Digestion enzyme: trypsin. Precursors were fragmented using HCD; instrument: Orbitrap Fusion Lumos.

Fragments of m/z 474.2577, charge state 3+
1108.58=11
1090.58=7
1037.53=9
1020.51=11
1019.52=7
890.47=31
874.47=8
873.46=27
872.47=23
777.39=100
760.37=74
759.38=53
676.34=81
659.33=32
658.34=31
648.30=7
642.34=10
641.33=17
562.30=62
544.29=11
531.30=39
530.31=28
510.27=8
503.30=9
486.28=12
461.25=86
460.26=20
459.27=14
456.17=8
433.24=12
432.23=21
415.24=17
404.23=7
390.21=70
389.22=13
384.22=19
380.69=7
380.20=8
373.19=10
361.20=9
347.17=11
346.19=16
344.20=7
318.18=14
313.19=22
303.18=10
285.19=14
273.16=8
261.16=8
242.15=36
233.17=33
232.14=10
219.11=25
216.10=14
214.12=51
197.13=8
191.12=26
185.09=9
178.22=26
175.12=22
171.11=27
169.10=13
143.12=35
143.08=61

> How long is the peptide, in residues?
14 amino acid residues.

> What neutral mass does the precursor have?
1419.751 Da, calculated as (m/z − 1.00728) × 3.

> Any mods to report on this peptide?
No, nothing to report.

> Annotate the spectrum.
m/z 175.12: y(1) +R
m/z 303.18: y(2) +Q
m/z 390.21: y(3) +S
m/z 461.25: y(4) +A
m/z 562.30: y(5) +T
m/z 676.34: y(6) +N
m/z 777.39: y(7) +T
m/z 890.47: y(8) +I
m/z 1037.53: y(9) +F
m/z 1108.58: y(10) +A
m/z 143.08: b(2) +AA
m/z 214.12: b(3) +A
m/z 313.19: b(4) +V
m/z 384.22: b(5) +A
m/z 531.30: b(6) +F
m/z 373.19: y(3)-NH3
m/z 544.29: y(5)-H2O
m/z 759.38: y(7)-H2O
m/z 760.37: y(7)-NH3
m/z 380.20: y(7)-H2O++
m/z 872.47: y(8)-H2O
m/z 873.46: y(8)-NH3
m/z 1019.52: y(9)-H2O
m/z 1020.51: y(9)-NH3
m/z 510.27: y(9)-H2O++
m/z 1090.58: y(10)-H2O
m/z 285.19: a(4)
m/z 503.30: a(6)
m/z 143.12: internal AV-CO
m/z 171.11: internal AV
m/z 191.12: internal AF-CO
m/z 216.10: internal TN
m/z 219.11: internal AF
m/z 242.15: internal AAV
m/z 318.18: internal VAF
m/z 389.22: internal AVAF
m/z 433.24: internal AFIT

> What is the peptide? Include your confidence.
AAAVAFITNTASQR
Estimated probability: 0.99
Runners-up: nothing close

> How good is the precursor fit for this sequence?
+3.0 ppm, based on a calculated m/z of 474.2563.

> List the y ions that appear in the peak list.
y1, y2, y3, y4, y5, y6, y7, y8, y9 and y10.